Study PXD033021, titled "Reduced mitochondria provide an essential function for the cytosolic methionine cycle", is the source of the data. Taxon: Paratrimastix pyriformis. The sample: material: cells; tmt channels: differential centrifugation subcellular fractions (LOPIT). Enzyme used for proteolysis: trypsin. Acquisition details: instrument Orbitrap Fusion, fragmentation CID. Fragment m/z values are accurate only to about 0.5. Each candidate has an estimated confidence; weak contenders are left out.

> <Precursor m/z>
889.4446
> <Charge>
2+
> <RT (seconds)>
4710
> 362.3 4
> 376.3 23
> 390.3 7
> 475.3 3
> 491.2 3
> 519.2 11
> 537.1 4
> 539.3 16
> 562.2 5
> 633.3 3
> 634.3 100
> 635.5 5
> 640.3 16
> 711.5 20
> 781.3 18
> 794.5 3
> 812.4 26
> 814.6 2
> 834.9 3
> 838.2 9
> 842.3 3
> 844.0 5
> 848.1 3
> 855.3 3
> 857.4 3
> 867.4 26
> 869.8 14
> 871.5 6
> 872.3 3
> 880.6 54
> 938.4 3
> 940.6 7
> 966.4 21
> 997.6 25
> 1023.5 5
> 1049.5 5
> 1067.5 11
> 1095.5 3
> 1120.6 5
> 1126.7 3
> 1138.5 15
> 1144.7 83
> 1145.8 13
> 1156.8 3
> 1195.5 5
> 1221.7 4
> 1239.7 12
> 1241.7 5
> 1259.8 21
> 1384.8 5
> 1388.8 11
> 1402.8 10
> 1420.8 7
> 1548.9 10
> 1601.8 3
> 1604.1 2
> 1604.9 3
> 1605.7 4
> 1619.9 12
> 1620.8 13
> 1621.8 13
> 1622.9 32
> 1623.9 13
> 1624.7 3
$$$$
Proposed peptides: {"(+229.16)-C(+57.02)EDFGQTATYK(+229.16)": 0.99}
Mods: a TMT 6/10/11-plex tag on the N-terminus, carbamidomethylation on C1 and a TMT 6/10/11-plex tag on K11; Molecular formula: C72[13C]8H122N16[15N]2O25S; Calculated monoisotopic mass: 1776.8758 Da; Share of listed intensity explained: 70%; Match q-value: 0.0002; Species: Paratrimastix pyriformis; Neutral mass: 1776.875 Da
Peaks accounted for: 362.3 = a1; 376.3 = y1; 390.3 = b1; 491.2 = a2; 519.2 = b2; 539.3 = y2; 634.3 = b3; 640.3 = y3; 711.5 = y4; 781.3 = b4; 794.5 = y5-H2O; 812.4 = y5; 880.6 = parent-H2O(2+); 940.6 = y6; 966.4 = b6; 997.6 = y7; 1049.5 = b7-H2O; 1067.5 = b7; 1120.6 = b8-H2O; 1126.7 = y8-H2O; 1138.5 = b8; 1144.7 = y8; 1145.8 = y8 iso1; 1221.7 = b9-H2O; 1239.7 = b9; 1241.7 = y9-H2O; 1259.8 = y9; 1384.8 = b10-H2O; 1388.8 = y10; 1402.8 = b10